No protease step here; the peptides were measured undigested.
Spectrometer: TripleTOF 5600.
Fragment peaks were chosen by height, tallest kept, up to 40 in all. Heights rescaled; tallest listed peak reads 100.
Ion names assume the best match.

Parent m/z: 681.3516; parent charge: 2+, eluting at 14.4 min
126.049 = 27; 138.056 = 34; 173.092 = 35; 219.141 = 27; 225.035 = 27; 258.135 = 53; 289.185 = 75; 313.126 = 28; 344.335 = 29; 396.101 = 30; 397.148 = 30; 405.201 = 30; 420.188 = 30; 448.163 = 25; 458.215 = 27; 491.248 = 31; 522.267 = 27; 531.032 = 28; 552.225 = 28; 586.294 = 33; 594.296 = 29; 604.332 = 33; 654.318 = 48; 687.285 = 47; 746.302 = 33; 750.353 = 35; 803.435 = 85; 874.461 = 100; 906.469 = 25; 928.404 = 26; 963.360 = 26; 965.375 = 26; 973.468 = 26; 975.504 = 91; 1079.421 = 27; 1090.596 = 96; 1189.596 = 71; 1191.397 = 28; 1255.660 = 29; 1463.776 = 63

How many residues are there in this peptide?
Residue count: 13.

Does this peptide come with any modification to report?
None to report.

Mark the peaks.
y4 491.248, y5 +I 604.332, y7 +AQ 803.435, y8 +A 874.461, y9 +T 975.504, y11 +VD 1189.596, b2 +TA 173.092, y11-H2O^2 586.294

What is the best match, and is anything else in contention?
TAVDTAAQISEQK
Certainty: very strong

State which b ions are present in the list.
b2.